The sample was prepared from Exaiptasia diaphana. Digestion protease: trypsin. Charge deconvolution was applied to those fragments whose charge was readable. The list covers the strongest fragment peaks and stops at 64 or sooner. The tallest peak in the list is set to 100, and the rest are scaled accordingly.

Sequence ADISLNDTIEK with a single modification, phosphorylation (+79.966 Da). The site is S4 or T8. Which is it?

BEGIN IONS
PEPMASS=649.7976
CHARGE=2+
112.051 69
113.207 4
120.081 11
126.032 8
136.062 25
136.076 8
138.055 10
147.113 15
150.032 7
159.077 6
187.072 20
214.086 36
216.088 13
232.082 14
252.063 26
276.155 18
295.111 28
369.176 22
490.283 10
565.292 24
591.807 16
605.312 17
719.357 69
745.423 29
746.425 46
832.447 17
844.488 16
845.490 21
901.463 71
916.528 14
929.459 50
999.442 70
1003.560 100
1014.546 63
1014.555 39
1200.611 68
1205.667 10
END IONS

y5 at 605.312, y6 at 719.357 and y7 at 832.447 will fit S4 but will not fit T8. The site turns out to be S4: ADIS[Phospho]LNDTIEK.

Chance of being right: 99%
Identified fragments:
y1 147.11
a2 159.08
b2 187.07
y2 276.16
b4-H3PO4 369.18
y4 490.28
y10-H3PO4^2+ 565.29
y5 605.31
y6 719.36
y7 832.45
y8-H3PO4 901.46
y8 999.44
y9-H3PO4 1014.55